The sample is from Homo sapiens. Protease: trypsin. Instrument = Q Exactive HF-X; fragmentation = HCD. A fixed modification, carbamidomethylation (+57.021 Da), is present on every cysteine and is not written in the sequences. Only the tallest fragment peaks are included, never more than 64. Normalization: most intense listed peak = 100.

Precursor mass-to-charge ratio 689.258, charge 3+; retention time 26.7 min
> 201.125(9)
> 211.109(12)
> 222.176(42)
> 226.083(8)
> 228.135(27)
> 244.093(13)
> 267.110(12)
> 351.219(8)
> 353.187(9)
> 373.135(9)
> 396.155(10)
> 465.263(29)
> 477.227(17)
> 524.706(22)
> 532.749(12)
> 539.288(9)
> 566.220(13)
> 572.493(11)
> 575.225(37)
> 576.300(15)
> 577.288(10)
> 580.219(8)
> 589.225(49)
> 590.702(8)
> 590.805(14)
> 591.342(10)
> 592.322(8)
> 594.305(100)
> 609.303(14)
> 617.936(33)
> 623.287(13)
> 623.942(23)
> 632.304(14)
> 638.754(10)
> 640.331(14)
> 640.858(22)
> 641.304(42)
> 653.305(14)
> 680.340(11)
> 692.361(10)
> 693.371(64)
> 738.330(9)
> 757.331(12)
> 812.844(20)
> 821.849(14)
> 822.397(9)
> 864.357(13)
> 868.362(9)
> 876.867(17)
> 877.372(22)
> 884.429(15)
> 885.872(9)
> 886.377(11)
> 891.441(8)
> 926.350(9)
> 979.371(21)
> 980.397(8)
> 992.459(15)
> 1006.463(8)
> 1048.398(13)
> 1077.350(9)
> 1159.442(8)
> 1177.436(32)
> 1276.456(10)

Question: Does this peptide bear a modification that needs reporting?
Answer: Modified: yes (phosphorylation on S7, phosphorylation on S10 and a SILAC label on K17).

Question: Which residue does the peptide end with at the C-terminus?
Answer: Lysine (K).

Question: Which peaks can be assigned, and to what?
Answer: 222.176: y2 +AK[Label:2H(4)], 351.219: y3 +E, 465.263: y4 +N, 594.305: y5 +E, 693.371: y6 +V, 228.135: b2 +VQ, 623.287: b5 +EHE, 1077.350: b9, 576.300: y5-H2O, 577.288: y5-NH3, 891.441: y8-H3PO4, 1006.463: y9-H3PO4, 211.109: b2-NH3, 864.357: b8-H3PO4, 979.371: b9-H3PO4, 373.135: int ENE, 396.155: int EHE

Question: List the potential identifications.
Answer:
  VQEHEDS[Phospho]GDS[Phospho]EVENEAK[Label:2H(4)] (confidence 99%)

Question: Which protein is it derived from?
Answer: U3 small nucleolar RNA-associated protein 18 homolog (UTP18, Q9Y5J1), residues 115 to 131.

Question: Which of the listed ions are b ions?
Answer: b2, b5 and b9.